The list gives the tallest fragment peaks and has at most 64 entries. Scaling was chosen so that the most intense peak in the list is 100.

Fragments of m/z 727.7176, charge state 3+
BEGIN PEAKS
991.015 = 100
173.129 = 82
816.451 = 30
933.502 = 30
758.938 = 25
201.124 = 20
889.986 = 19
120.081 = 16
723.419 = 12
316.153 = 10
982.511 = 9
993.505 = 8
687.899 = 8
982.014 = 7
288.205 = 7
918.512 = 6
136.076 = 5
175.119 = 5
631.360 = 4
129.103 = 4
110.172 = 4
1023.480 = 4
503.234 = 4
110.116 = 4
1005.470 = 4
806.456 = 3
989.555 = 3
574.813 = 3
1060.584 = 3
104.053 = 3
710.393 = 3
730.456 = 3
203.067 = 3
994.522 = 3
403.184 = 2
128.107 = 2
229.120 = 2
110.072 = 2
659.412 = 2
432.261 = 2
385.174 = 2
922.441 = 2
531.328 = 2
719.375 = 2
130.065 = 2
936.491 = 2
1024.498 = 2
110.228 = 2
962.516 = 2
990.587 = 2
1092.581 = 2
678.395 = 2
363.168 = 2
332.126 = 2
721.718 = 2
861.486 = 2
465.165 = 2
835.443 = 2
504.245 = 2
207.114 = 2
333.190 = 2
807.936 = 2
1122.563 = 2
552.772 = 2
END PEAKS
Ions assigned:
* 175.119 = y1 +R
* 333.190 = y3 +SA
* 432.261 = y4 +V
* 531.328 = y5 +V
* 678.395 = y6 +F
* 806.456 = y8 +GA
* 574.813 = y11(2+) +RGE
* 631.360 = y12(2+) +L
* 687.899 = y13(2+) +L
* 723.419 = y14(2+) +A
* 758.938 = y15(2+) +A
* 816.451 = y16(2+) +D
* 889.986 = y17(2+) +F
* 933.502 = y18(2+) +S
* 991.015 = y19(2+) +D
* 201.124 = b2 +SI
* 316.153 = b3 +D
* 403.184 = b4 +S
* 807.936 = y16-17(2+)
* 982.014 = y19-18(2+)
* 982.511 = y19-17(2+)
* 385.174 = b4-18
* 173.129 = a2
* 721.718 = precursor-18(3+)
* 203.067 = internal-DS
* 229.120 = internal-ID
* 465.165 = internal-DSFD
* 120.081 = immonium F
Interpretation: SIDSFDAALLRGEGAFVVSAR
Match confidence: secure
Modified residues: none | Chemical formula: C96H153N27O31 | Precursor error: +3.8 ppm | Share of listed intensity explained: 79% | Bonds covered: 15 of 20 | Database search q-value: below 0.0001 | Protein: Glu/Leu/Phe/Val dehydrogenase family protein (DVU_0964, Q72DG5) | Protein positions: 690-710 | Observed mass: 2180.131 Da | Order not fixed by the main ion series: S1-I2, R11-E13, G14-A15, S19-A20

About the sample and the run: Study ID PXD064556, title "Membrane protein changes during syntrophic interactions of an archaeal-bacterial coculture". Species listed for the study: Nitratidesulfovibrio vulgaris str. Hildenborough and Methanococcus maripaludis S2. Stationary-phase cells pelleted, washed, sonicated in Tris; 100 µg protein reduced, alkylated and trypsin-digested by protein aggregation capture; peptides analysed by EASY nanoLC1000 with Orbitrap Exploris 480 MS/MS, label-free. Recorded for this sample: material: whole cells; medium: CCMA medium, anaerobic, 37 °C; time: stationary phase. The peptides result from digestion with trypsin. Fragmentation was carried out by HCD, with Orbitrap Exploris 480 as the instrument.